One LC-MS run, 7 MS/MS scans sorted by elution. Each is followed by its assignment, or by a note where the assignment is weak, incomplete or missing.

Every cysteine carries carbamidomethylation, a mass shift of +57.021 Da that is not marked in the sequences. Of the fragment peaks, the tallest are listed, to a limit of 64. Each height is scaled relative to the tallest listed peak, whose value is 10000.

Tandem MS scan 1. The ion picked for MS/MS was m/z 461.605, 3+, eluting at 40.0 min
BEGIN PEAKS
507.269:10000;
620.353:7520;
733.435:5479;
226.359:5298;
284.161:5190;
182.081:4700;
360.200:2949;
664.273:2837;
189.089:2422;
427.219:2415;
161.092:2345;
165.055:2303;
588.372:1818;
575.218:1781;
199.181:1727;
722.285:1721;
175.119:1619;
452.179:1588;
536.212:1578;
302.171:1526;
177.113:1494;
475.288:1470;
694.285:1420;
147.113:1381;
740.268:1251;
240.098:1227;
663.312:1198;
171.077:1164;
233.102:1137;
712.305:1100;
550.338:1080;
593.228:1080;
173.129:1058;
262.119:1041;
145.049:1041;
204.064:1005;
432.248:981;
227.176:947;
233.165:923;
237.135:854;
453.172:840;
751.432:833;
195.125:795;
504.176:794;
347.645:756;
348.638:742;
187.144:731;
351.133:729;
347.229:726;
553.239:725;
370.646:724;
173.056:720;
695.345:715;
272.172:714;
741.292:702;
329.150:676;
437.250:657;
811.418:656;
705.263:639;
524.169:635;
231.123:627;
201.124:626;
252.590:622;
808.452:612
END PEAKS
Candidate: VHSLLTSTINGIK
How sure: highly likely
Other contenders: none
Peak annotations: y1 (147.113), b2 (237.135), b4 (437.250), b5 (550.338)
Probably co-isolated: STLLFGQR (2+, m/z 461.26): y1 (175.119), b2 (189.089), b3 (302.171), y3 (360.200), y4 (507.269), y5 (620.353), y6 (733.435)

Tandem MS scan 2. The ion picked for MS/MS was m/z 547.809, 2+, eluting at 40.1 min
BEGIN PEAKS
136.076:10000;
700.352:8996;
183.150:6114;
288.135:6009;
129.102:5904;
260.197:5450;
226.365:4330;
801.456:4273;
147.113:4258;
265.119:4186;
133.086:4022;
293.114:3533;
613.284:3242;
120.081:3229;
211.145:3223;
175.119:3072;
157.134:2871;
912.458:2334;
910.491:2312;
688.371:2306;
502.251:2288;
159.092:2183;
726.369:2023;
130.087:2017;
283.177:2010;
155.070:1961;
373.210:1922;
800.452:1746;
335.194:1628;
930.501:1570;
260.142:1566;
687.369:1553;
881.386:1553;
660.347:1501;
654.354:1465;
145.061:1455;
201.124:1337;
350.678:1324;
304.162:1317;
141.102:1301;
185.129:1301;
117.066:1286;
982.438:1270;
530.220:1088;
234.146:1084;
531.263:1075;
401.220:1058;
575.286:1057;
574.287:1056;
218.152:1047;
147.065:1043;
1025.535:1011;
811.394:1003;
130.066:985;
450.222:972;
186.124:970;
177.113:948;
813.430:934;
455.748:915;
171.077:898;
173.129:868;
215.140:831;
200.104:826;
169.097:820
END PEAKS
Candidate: ALPLPTPEEK
How sure: almost certain
Other contenders: none
Peak annotations: y1-H2O (129.102), y1-NH3 (130.087), y1 (147.113), a2 (157.134), b2 (185.129), y6²⁺ (350.678), y8²⁺ (455.748), y4 (502.251), y6 (700.352), b8-H2O (801.456), y7 (813.430), y8 (910.491), b9-H2O (930.501)

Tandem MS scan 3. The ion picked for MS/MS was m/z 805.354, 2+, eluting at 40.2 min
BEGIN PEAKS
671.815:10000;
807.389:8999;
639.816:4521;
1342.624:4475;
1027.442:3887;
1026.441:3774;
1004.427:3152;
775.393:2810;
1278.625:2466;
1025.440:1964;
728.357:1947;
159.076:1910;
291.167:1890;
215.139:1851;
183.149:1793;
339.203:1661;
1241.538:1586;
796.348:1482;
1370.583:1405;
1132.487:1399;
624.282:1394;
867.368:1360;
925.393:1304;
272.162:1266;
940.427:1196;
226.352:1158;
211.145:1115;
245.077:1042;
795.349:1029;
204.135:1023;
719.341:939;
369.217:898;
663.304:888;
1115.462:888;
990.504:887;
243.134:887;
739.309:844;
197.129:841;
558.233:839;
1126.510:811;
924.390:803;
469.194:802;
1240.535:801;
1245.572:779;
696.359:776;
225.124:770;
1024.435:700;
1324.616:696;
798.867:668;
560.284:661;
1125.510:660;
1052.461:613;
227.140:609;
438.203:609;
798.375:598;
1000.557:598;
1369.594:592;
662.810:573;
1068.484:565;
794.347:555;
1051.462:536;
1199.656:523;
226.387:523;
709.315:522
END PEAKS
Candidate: ELEDVTESAESMNR
How sure: about even
Other contenders: none
Peak annotations: a2 (215.139), b2-H2O (225.124), b2 (243.134), b4-H2O (469.194), y7 (794.347), precursor-H2O²⁺ (796.348), y9 (1024.435)

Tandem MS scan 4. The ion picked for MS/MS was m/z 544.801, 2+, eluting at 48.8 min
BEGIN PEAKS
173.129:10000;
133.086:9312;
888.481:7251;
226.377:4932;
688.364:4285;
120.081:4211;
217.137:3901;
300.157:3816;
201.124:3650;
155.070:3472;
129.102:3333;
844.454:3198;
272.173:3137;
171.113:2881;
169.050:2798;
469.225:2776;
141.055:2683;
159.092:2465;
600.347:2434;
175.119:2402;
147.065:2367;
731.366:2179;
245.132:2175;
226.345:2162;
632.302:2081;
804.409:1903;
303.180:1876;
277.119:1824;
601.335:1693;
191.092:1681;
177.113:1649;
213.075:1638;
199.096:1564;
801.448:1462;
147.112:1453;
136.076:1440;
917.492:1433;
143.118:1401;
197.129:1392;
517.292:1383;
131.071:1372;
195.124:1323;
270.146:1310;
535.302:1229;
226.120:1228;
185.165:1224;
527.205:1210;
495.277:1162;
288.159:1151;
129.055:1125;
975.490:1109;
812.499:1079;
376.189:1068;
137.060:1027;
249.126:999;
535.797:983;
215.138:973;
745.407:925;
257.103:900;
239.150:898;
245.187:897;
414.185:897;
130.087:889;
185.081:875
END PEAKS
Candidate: SISLSSLEPR
How sure: almost certain
Other contenders: none
Peak annotations: a2 (173.129), y1 (175.119), b2 (201.124), b3-H2O (270.146), y2 (272.173), b3 (288.159), precursor-H2O²⁺ (535.797), y5 (601.335), y6 (688.364), y7 (801.448), y8 (888.481)

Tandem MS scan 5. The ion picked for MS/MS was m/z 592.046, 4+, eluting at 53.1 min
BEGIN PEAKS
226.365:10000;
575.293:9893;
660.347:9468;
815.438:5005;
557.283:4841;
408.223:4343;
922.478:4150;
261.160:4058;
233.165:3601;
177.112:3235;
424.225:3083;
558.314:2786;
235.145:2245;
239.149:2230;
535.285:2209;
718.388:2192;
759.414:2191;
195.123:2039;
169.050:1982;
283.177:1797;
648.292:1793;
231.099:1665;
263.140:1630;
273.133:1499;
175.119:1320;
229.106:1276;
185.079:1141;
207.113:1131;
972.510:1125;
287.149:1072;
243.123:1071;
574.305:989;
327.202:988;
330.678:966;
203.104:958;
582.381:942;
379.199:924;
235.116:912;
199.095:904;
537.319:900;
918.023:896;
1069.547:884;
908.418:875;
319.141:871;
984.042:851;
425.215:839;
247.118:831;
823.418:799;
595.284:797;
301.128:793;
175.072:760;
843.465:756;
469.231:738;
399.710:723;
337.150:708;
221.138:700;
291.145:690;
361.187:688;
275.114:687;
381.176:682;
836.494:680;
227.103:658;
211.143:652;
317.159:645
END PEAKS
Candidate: SHVHFWNWSGGVGVPGNGTLTR
How sure: about even
Other contenders: none
Peak annotations: y1 (175.119), y8-NH3²⁺ (399.710), y8²⁺ (408.223), b11²⁺ (648.292), y7 (718.388), y8 (815.438), b7 (908.418)

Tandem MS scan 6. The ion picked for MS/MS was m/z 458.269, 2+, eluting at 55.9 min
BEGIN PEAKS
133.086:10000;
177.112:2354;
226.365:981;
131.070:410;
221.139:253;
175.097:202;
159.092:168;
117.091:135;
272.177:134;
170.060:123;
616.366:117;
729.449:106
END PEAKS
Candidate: WLEILNK
How sure: highly likely
Other contenders: none
Peak annotations: imm. W (159.092), a2 (272.177), y5 (616.366), y6 (729.449)

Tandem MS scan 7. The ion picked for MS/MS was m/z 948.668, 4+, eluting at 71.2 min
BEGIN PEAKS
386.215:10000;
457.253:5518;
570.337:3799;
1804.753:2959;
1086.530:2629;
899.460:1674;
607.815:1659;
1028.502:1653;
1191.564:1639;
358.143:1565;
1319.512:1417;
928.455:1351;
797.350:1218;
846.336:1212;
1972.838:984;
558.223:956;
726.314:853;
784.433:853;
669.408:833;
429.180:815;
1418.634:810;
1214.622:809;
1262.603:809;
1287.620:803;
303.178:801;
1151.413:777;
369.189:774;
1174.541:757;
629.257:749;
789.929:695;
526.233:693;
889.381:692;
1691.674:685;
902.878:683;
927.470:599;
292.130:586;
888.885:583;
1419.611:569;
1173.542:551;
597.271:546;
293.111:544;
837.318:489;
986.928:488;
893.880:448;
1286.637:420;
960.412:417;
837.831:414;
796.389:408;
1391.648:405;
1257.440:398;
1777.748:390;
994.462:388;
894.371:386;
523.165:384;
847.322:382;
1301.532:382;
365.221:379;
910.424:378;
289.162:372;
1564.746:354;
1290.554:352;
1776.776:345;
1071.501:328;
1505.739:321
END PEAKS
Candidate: LASYLSGCHGEDGGDDGLPAPMEAEAYEDDVLAPGGR
How sure: highly likely
Other contenders: none
Peak annotations: y3 (289.162), internal PME (358.143), y4-NH3 (369.189), y4 (386.215), internal APME (429.180), y5 (457.253), internal YEDD (523.165), internal PAPME (526.233), internal PMEAE (558.223), y6 (570.337), internal PAPMEA (597.271), internal PMEAEA (629.257), y7 (669.408), y8 (784.433), b17²⁺ (846.336), b18-H2O²⁺ (893.880), y9 (899.460), b18²⁺ (902.878), b20²⁺ (986.928), y19²⁺ (994.462), y10 (1028.502), y11-NH3 (1174.541), y11 (1191.564), y12 (1262.603), b12 (1290.554), y13 (1391.648), b17 (1691.674), b18 (1804.753), b20 (1972.838)

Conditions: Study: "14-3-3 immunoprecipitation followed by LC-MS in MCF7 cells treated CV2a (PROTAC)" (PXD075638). Sample species: Homo sapiens. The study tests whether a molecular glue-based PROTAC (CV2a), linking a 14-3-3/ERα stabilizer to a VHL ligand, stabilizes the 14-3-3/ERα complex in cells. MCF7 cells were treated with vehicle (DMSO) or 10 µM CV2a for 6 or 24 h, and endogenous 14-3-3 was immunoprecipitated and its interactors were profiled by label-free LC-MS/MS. Experimental condition: strain: MCF7; material: cells; extract: pan-14-3-3 immunoprecipitation. Peptides were generated by digestion with trypsin. Spectra were recorded on Orbitrap Exploris 480 using HCD fragmentation.